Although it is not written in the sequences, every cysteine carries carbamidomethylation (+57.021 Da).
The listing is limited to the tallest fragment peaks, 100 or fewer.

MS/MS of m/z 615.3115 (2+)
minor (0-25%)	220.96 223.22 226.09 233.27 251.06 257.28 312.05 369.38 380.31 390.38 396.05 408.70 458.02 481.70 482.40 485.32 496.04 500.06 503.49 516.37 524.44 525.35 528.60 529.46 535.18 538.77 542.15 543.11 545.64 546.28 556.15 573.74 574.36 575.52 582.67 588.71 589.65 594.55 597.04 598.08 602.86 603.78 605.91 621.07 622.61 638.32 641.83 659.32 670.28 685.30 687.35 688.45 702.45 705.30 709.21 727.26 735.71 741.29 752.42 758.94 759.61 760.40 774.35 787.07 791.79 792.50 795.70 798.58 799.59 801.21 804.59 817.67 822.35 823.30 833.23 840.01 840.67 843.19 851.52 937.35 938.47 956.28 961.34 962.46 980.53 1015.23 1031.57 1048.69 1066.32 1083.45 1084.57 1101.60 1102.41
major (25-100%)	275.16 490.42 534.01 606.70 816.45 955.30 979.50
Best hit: YSYGGQALDKK
Probability correct: 99%
Formula: C55H84N14O18; Matched intensity: 64%; Backbone bonds with an ion: 10 of 10; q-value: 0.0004
Fragment matches: y2 = 275.16 | y3 = 390.38 | y5 = 574.36 | y6 = 702.45 | y7 = 759.61 | y8 = 816.45 | y9 = 979.50 | y9(2+) = 490.42 | y10(2+) = 534.01 | b2 = 251.06 | b7 = 727.26 | b9 = 955.30 | b10 = 1083.45 | y4-H2O = 485.32 | y9-NH3 = 962.46 | b3-H2O = 396.05 | b6-H2O = 638.32 | b7-H2O = 709.21 | b8-H2O = 822.35 | b9-H2O = 937.35 | a2 = 223.22 | p-H2O(2+) = 606.70 | y5 isotope = 575.52 | b9 isotope = 956.28 | y9 isotope = 980.53 | b10 isotope = 1084.57

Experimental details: The study's record names Acetobacterium wieringae and Anaerotignum neopropionicum DSM 3847. Experimental condition: strain: Acetobacterium wieringae strain JM + Anaerotignum neopropionicum DSM 3847; material: cell pellet; treatment: carbon monoxide with 20 mM acetate; medium: basal medium with 1 mM formate, 0.1 g/L yeast extract, 20 mM acetate, CO/N2/CO2 (50:30:20) headspace; time: day 15; extract: SDS lysate, in-gel trypsin digest; fraction: gel slice 1. The protein sample was treated with trypsin for digestion. Instrument used: LTQ Orbitrap. Fragmentation used: CID. The fragment scans are low resolution (about ±0.5 m/z).